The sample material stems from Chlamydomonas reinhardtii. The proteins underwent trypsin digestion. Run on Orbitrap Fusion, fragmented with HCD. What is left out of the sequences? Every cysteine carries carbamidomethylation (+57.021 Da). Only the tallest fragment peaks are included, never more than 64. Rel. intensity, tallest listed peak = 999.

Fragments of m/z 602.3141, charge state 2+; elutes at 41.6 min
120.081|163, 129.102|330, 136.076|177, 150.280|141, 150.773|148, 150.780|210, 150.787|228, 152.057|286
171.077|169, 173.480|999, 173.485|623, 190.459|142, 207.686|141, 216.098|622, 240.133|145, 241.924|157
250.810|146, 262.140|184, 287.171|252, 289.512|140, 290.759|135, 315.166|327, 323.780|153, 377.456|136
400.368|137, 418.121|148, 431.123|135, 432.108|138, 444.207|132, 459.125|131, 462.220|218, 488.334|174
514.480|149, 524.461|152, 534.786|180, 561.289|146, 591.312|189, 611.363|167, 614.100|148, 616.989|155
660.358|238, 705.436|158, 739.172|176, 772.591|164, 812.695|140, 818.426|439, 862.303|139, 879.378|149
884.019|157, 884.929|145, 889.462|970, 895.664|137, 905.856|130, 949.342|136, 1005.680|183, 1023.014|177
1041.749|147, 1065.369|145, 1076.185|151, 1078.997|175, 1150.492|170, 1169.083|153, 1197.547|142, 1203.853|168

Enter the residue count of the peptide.
The peptide has 13 residues.

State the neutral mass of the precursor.
From (m/z − 1.00728) × 2 we get 1202.614 Da.

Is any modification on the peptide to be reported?
No.

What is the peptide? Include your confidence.
SGAVASAVVAEDK (confidence 99%)

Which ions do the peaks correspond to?
- 129.102: y1-H2O
- 216.098: b3
- 262.140: y2
- 287.171: a4
- 315.166: b4
- 444.207: y4-H2O
- 462.220: y4
- 561.289: y5
- 660.358: y6
- 818.426: y8
- 889.462: y9

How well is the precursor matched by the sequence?
The calculated m/z comes out at 602.3144, for an error of -0.5 ppm.

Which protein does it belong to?
Uncharacterized protein (CHLRE_12g513950v5, A8JHB2), residues 38 to 50.

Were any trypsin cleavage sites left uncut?
No, none.

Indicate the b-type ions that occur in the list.
b3 and b4.